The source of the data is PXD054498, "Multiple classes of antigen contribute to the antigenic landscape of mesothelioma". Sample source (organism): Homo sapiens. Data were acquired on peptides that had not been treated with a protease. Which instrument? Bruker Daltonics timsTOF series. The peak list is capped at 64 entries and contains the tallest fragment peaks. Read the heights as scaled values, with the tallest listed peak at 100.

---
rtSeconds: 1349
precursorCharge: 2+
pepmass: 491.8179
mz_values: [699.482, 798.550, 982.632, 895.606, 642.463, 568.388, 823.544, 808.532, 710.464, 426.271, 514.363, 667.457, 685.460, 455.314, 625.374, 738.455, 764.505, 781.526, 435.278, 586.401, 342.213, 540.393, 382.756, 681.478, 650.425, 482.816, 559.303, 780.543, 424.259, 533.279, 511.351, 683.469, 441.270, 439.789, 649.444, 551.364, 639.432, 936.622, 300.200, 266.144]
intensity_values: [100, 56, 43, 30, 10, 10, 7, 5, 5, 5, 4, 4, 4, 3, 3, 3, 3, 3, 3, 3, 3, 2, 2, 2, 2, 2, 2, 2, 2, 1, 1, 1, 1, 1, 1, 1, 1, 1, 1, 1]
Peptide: SPVGKRLLL (0.99)
Calculated mass: 981.6335 Da
Precursor mass error: -12.5 ppm
Bond coverage: 8 of 8
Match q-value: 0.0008
Organism: Homo sapiens
Observed mass: 981.621 Da
Stretches of unproven order: none
Ions assigned: 514.363 y4, 642.463 y5, 699.482 y6, 798.550 y7, 895.606 y8, 625.374 b6, 738.455 b7, 426.271 b8^2, 781.526 y7-NH3, 439.789 y8-NH3^2, 266.144 b3-H2O, 710.464 a7, 482.816 parent-H2O^2, 982.632 parent